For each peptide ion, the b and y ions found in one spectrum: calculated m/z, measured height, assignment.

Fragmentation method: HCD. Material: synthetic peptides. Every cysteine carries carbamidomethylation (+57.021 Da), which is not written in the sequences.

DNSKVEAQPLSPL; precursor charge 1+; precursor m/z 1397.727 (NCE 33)
229.155 529 y2
230.077 140 b2
316.187 290 y3
317.109 220 b3
445.204 270 b4
526.324 380 y5
544.273 869 b5
673.315 629 b6
744.352 539 b7
872.411 999 b8
969.464 120 b9
1082.548 210 b10
1168.657 30 y11
1169.580 380 b11
1266.632 30 b12

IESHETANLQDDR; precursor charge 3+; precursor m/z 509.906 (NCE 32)
175.119 470 y1
243.134 120 b2
290.146 879 y2
298.637 10 b5^2
323.661 80 y5^2
349.161 40 b6^2
405.173 759 y3
441.701 110 b8^2
466.725 10 y8^2
467.225 90 b4
498.243 40 b9^2
533.231 999 y4
596.267 170 b5
599.776 80 y10^2
643.292 60 y11^2
646.315 400 y5
697.315 180 b6
707.813 50 y12^2
760.358 250 y6
768.352 270 b7
831.396 90 y7
882.395 539 b8
932.443 140 y8
995.479 80 b9
1061.486 110 y9

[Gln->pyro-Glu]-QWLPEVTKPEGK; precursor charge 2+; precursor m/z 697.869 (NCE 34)
147.113 30 y1
204.134 160 y2
298.119 130 b2
333.177 20 y3
379.724 10 y7^2
411.203 70 b3
430.230 500 y4
444.245 40 y8^2
492.772 999 y9^2
508.255 10 b4
549.314 40 y10^2
558.325 120 y5
637.298 10 b5
659.372 240 y6
758.441 270 y7
887.483 160 y8
984.536 480 y9

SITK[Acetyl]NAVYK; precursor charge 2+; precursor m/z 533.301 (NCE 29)
147.113 130 y1
201.123 250 b2
302.171 30 b3
310.176 180 y2
382.719 20 y6^2
409.245 40 y3
433.243 380 y7^2
480.282 50 y4
489.785 40 y8^2
594.325 200 y5
657.357 20 b6
756.425 20 b7
764.430 190 y6
865.478 999 y7
919.488 10 b8

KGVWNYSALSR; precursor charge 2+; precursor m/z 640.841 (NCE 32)
175.119 190 y1
186.124 110 b2
262.151 70 y2
285.192 260 b3
375.235 50 y3
446.272 110 y4
471.271 170 b4
498.749 10 y8^2
533.304 410 y5
585.314 40 b5
696.367 500 y6
748.378 50 b6
810.410 779 y7
835.410 20 b7
906.447 60 b8
996.490 999 y8
1019.531 50 b9
1095.558 220 y9
1106.563 30 b10
1152.580 739 y10

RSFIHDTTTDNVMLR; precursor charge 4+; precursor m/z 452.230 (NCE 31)
175.119 420 y1
210.125 30 y3^2
244.140 30 b2
259.660 20 y4^2
288.203 559 y2
321.180 100 b5^2
378.693 320 b6^2
391.209 70 b3
419.243 999 y3
429.217 290 b7^2
479.741 150 b8^2
504.293 260 b4
518.312 200 y4
530.265 50 b9^2
587.778 529 b10^2
632.355 110 y5
641.352 190 b5
644.799 170 b11^2
756.379 140 b6
857.426 30 b7
1174.549 30 b10

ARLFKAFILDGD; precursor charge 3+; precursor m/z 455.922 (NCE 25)
134.045 789 y1
191.066 569 y2
228.146 50 b2
306.093 90 y3
308.700 20 b5^2
341.230 40 b3
344.219 60 b6^2
417.753 220 b7^2
419.177 40 y4
474.295 999 b8^2
488.298 290 b4
530.837 390 b9^2
588.350 769 b10^2
616.393 140 b5
616.861 210 b11^2
687.430 90 b6
834.498 60 b7
947.583 60 b8

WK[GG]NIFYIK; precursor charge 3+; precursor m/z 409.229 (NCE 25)
147.113 380 y1
212.134 40 y3^2
260.197 310 y2
272.137 20 b3^2
285.668 140 y4^2
342.210 40 y5^2
423.260 999 y3
429.224 80 b2
520.300 40 y7^2
543.267 310 b3
570.329 959 y4
656.351 350 b4
683.413 80 y5
797.456 200 y6
803.420 40 b5